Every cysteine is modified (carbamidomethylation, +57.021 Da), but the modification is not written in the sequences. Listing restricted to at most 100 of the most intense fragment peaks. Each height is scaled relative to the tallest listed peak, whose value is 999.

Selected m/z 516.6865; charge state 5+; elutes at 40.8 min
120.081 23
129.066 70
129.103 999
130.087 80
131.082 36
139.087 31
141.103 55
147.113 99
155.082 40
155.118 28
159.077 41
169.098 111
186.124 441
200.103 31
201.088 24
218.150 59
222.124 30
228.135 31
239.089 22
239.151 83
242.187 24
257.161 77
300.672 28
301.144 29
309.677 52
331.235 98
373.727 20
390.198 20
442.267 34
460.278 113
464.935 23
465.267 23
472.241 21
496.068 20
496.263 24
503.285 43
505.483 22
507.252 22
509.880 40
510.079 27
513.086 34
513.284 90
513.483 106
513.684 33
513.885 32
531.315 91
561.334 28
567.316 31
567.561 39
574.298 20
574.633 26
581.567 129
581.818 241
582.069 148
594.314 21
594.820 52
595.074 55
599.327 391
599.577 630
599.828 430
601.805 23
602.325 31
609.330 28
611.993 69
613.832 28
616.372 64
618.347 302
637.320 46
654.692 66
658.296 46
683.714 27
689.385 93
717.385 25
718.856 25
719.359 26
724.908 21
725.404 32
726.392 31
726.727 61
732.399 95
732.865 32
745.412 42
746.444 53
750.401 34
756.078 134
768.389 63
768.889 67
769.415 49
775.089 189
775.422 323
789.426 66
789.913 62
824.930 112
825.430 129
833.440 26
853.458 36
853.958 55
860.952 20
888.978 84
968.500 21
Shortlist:
* GKAGAEGFVRVDRDYVLKSAELAK | secure
Modifications: none | Molecular formula: C114H187N33O35 | Calculated mass: 2578.3867 Da | Mass error: +3.6 ppm | Explained intensity: 51% | Organism: Homo sapiens
Peak labels: y1-H2O at 129.103, b2 at 186.124, y21³⁺+i at 775.422, y6 at 618.347, y21³⁺ at 775.089, y20³⁺ at 756.078, y4 at 460.278, b2-NH3 at 169.098, precursor-NH3⁵⁺+i at 513.483, y1 at 147.113, y3 at 331.235, y19³⁺ at 732.399, y18³⁺ at 689.385, y5 at 531.315, precursor-NH3⁵⁺ at 513.284, b3-H2O at 239.151, y1-NH3 at 130.087, b3 at 257.161, b17³⁺ at 611.993, b18³⁺ at 654.692, y2 at 218.150, y7 at 746.444, y6²⁺ at 309.677, y13-H2O²⁺ at 745.412, precursor-H2O⁵⁺ at 513.086, b21³⁺ at 750.401, y4-H2O at 442.267, precursor-NH3⁵⁺+2i at 513.684, precursor-NH3⁵⁺+3i at 513.885, internal AGA at 200.103, y6-H2O²⁺ at 300.672, y10²⁺ at 561.334, b16³⁺+i at 574.633, y12³⁺+i at 465.267, b3-H2O²⁺ at 120.081, y12³⁺ at 464.935, b12²⁺ at 594.314, y7²⁺ at 373.727, b16³⁺ at 574.298, b16²⁺ at 860.952

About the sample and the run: The sample originates from Homo sapiens. The digesting enzyme was trypsin. Fragmentation: HCD.